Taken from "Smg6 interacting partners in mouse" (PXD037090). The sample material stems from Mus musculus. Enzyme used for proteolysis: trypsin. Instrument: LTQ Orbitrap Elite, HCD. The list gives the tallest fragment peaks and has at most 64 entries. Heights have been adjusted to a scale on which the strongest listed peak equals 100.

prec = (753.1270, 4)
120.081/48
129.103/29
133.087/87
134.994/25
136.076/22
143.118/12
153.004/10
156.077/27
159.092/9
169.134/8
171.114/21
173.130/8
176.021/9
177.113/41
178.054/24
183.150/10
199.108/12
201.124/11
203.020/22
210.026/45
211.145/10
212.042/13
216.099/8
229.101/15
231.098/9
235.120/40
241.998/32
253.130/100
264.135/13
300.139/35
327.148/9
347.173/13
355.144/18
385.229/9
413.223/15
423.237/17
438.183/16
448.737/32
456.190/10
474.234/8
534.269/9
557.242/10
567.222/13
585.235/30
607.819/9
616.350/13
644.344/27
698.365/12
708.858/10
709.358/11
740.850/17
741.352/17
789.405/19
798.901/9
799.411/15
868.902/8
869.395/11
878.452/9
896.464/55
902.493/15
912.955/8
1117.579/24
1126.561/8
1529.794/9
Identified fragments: 156.08 (y(1)) | 253.13 (y(2)) | 423.24 (y(4)) | 698.37 (y(6)) | 799.41 (y(7)) | 896.46 (y(8)) | 448.74 (y(8)++) | 1126.56 (y(10)) | 740.85 (y(13)++) | 171.11 (b(2)) | 789.41 (b(7)) | 902.49 (b(8)) | 1117.58 (b(10)) | 607.82 (b(11)++) | 708.86 (b(13)++) | 1529.79 (b(14)) | 235.12 (y(2)-H2O) | 534.27 (y(5)-NH3) | 878.45 (y(8)-H2O) | 143.12 (a(2)) | 300.14 (internal PMA) | 355.14 (internal PPC(cam)) | 413.22 (internal PMAL) | 456.19 (internal PPC(cam)T) | 474.23 (internal PTFQ) | 585.24 (internal PPC(cam)TE) | 644.34 (internal PTFQGL) | 120.08 (imm F) | 709.36 (b(13)++ M+1) | 741.35 (y(13)++ M+1)
Match: IGMMDKLLSQPMALPPC(cam)TEPTFQGLPH (99%)
Modifications: carbamidomethylation on C17 | Error: +5.2 ppm | Share of listed intensity explained: 53% | Backbone bonds with an ion: 14 of 26 | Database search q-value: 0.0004 | Source protein: Uncharacterized protein C1orf50 homolog (Q5EBG8) | Measured neutral mass: 3008.479 Da